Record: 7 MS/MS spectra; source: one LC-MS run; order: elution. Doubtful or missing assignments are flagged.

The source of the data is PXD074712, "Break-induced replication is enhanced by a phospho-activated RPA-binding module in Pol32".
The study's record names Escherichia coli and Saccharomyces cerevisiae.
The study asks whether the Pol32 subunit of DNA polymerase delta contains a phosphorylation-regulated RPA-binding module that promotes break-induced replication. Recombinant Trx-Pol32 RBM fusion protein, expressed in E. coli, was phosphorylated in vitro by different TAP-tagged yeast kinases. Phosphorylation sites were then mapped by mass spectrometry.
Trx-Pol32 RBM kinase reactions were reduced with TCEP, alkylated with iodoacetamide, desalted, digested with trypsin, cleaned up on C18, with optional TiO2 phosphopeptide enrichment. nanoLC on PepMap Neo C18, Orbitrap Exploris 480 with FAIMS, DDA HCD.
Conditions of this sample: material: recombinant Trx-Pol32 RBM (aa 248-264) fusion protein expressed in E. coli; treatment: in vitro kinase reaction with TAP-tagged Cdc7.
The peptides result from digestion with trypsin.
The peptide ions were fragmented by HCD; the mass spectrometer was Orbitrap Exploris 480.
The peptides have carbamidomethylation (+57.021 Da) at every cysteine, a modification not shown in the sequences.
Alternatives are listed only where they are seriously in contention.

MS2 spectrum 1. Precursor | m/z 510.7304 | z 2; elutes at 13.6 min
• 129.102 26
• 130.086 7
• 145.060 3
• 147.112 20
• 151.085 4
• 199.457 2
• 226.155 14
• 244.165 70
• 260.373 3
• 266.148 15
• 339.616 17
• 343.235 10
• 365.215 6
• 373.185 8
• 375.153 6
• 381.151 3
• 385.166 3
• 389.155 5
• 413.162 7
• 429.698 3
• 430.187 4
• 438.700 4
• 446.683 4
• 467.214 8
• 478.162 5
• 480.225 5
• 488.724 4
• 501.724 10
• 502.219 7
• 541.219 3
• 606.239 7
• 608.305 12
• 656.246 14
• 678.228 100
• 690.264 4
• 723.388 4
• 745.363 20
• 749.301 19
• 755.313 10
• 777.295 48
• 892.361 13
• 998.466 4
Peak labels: 678.228 (b6), 244.165 (y2), 777.295 (b7), 129.102 (y1-H2O), 745.363 (y6), 147.112 (y1), 749.301 (a7), 339.616 (b6^2+), 226.155 (y2-H2O), 608.305 (y5), 343.235 (y3), 501.724 (p-H2O^2+), 373.185 (y6^2+), 467.214 (y8^2+), 502.219 (p-NH3^2+), 413.162 (b4), 130.086 (y1-NH3), 389.155 (b7^2+), 438.700 (y7^2+), 430.187 (y7-NH3^2+), 541.219 (b5), 385.166 (a4), 145.060 (b2), 429.698 (y7-H2O^2+)
Rank 1: SGMHQDVPK, carrying a sodium ion in place of a proton (+21.982 Da) at an undetermined site - 90%

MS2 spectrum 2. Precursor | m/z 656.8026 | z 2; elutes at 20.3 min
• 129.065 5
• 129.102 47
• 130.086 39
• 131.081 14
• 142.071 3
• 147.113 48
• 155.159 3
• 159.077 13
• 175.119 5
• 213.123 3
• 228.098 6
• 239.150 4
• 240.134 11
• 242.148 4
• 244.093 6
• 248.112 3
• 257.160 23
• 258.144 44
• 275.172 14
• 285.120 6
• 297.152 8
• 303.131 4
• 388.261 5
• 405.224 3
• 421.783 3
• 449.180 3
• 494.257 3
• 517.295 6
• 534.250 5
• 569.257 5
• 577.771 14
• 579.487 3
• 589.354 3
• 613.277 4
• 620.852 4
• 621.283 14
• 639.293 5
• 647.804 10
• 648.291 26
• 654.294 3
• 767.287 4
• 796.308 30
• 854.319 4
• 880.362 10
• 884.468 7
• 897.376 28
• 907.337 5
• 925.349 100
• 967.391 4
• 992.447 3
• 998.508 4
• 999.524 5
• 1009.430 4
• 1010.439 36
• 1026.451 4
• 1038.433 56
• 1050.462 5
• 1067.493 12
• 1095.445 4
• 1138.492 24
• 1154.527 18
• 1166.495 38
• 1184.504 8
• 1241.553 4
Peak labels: 925.349 (b9), 1038.433 (b10), 147.113 (y1), 129.102 (y1-H2O), 258.144 (y2-NH3), 130.086 (y1-NH3), 1166.495 (b11), 1010.439 (a10), 796.308 (b8), 897.376 (y7), 648.291 (p-NH3^2+), 1138.492 (a11), 257.160 (y2-H2O), 1154.527 (y10), 621.283 (y11^2+), 577.771 (y10^2+), 275.172 (y2), 131.081 (a2), 159.077 (b2), 1067.493 (y9), 880.362 (y7-NH3), 647.804 (p-H2O^2+), 517.295 (y4), 244.093 (NE internal), 285.120 (b4-H2O), 228.098 (b3-H2O), 569.257 (y10-NH3^2+), 534.250 (y9^2+), 907.337 (b9-H2O), 1050.462 (y9-NH3), 388.261 (y3), 242.148 (IQ internal), 303.131 (b4), 1241.553 (y11), 992.447 (y8-H2O), 654.294 (y5)
Rank 1: ASSGLNEDEIQK, carrying a sodium ion in place of a proton (+21.982 Da) at an undetermined site - 90%

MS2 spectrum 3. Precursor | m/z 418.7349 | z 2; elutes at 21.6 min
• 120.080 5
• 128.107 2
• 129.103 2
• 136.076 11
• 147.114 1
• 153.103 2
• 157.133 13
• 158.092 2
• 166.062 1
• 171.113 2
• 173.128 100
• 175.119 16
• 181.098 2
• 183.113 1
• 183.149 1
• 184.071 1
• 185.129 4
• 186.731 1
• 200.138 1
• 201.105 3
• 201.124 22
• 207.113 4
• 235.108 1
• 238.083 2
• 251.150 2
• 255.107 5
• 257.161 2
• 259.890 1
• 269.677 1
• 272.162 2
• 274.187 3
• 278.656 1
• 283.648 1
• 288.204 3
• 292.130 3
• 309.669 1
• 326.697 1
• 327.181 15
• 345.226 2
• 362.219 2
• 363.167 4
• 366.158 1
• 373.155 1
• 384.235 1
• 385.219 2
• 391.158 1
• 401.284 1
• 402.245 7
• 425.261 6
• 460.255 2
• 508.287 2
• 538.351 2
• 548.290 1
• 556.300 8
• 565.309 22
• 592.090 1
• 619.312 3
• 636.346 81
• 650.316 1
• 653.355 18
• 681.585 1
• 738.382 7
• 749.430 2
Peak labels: 173.128 (a2), 636.346 (y5), 201.124 (b2), 565.309 (y4), 175.119 (y1), 157.133 (LA-CO internal), 136.076 (imm. Y), 402.245 (y3), 207.113 (AY-CO internal), 363.167 (AYQ internal), 185.129 (LA internal), 274.187 (y2), 292.130 (YQ internal), 272.162 (b3), 158.092 (y1-NH3), 257.161 (y2-NH3), 385.219 (y3-NH3), 749.430 (y6), 384.235 (y3-H2O), 183.113 (b2-H2O), 235.108 (AY internal)
Rank 1: SLAYQVR - 99%
Modifications: none
Formula: C37H61N11O11
Monoisotopic mass: 835.4552 Da
Error: +0.1 ppm
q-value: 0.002

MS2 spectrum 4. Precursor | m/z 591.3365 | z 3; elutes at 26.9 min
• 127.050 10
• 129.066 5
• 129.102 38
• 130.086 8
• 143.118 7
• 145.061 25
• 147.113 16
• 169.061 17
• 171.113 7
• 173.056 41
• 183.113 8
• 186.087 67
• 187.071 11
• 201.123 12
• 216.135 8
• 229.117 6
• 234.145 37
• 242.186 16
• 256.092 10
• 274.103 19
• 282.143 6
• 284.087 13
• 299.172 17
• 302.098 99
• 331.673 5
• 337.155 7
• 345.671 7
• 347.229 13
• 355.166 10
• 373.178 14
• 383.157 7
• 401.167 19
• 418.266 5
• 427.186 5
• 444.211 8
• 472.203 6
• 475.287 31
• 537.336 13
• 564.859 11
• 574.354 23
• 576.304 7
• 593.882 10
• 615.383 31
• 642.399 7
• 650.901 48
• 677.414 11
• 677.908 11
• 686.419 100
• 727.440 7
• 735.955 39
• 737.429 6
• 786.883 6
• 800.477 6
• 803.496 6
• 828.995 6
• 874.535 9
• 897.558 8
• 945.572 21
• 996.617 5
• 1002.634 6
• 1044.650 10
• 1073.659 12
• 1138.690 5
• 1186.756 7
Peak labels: 686.419 (y14^2+), 302.098 (b3), 186.087 (GQ internal), 650.901 (y13^2+), 173.056 (b2), 735.955 (y15^2+), 129.102 (y1-H2O), 615.383 (y12^2+), 145.061 (a2), 401.167 (b4), 274.103 (a3), 169.061 (GE-H2O internal), 299.172 (GQL internal), 147.113 (y1), 242.186 (y2-H2O), 284.087 (b3-H2O), 201.123 (LS internal), 187.071 (GE internal), 677.908 (y14-NH3^2+), 677.414 (y14-H2O^2+), 564.859 (y11^2+), 130.086 (y1-NH3), 183.113 (LS-H2O internal), 444.211 (a5), 216.135 (SK internal), 383.157 (b4-H2O), 642.399 (y6-H2O), 727.440 (y15-NH3^2+), 143.118 (VA-CO internal), 171.113 (VA internal), 472.203 (b5), 800.477 (y16^2+), 229.117 (EV internal), 129.066 (GA internal)
Rank 1: N[Deamidated]GEVAATKVGALSKGQLK - 90%
Modifications: deamidation on N1
Formula: C76H134N22O26
Monoisotopic mass: 1770.9840 Da
Error: +2.1 ppm
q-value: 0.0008

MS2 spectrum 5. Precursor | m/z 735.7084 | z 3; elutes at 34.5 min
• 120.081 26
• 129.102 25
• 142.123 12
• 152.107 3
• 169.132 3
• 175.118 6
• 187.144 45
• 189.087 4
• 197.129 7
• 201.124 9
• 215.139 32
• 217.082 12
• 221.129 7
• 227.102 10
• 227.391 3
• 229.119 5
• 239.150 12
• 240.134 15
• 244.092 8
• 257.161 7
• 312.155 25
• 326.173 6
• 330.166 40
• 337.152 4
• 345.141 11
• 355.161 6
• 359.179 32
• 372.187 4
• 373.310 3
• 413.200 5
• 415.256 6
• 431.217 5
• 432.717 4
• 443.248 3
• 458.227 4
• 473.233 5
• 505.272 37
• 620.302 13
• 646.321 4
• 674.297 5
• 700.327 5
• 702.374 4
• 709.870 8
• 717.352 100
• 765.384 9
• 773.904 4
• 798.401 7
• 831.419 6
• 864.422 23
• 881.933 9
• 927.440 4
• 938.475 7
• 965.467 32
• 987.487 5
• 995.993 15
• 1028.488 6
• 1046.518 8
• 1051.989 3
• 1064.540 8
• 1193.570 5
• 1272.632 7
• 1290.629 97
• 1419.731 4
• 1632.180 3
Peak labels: -
Rank 1: not identified

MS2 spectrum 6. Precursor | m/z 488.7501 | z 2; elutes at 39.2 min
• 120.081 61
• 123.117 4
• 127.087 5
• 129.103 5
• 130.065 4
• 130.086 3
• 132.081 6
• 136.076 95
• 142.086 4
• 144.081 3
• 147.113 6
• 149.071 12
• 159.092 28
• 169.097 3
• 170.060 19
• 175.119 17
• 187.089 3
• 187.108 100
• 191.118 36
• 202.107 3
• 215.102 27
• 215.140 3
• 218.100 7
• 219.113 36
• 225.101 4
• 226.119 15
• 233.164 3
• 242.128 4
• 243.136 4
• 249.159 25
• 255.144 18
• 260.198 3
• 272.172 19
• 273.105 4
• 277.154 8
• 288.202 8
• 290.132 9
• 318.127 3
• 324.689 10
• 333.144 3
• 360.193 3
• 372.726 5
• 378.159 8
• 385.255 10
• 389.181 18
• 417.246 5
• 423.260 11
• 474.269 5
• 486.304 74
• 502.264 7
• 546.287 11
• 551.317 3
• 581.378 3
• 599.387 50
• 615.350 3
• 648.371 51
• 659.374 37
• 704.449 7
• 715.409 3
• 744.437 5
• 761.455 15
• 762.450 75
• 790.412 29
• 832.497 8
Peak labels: 659.374 (y5), 790.412 (y6), 159.092 (imm. W), 175.119 (y1), 546.287 (y4), 290.132 (a2), 288.202 (y2), 417.246 (y3), 318.127 (b2)
Rank 1: WMIEELR - 90%
Modifications: none
Formula: C44H69N11O12S
Monoisotopic mass: 975.4848 Da
Error: +0.9 ppm
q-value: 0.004

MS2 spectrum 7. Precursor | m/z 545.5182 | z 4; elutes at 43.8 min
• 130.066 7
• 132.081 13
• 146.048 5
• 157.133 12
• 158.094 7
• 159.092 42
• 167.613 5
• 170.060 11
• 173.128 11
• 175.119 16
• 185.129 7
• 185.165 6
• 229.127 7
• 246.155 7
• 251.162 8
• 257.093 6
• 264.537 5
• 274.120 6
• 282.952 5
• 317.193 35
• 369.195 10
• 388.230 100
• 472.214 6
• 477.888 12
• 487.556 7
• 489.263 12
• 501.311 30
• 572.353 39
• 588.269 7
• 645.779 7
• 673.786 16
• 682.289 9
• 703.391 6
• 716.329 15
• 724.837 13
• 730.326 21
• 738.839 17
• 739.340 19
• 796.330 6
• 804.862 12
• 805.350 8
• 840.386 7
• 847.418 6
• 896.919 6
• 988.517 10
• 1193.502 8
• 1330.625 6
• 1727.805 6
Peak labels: 388.230 (y4), 159.092 (imm. W), 572.353 (y6), 317.193 (y3), 501.311 (y5), 730.326 (b13-NH3^2+), 739.340 (b13^2+ isotope), 738.839 (b13^2+), 175.119 (y1), 673.786 (b12-NH3^2+), 157.133 (AI-CO internal), 369.195 (b3-H2O), 988.517 (y10), 682.289 (b12^2+), 251.162 (y5^2+), 185.129 (AI internal), 246.155 (y2), 229.127 (y2-NH3), 158.094 (y1-NH3), 274.120 (b2), 896.919 (y17^2+), 703.391 (y7)
Rank 1: WSLVGEHNMHN[Deamidated]GLMAIAAAR - 90%
Modifications: deamidation on N11
Formula: C94H147N29O27S2
Monoisotopic mass: 2178.0463 Da
Error: -1.2 ppm
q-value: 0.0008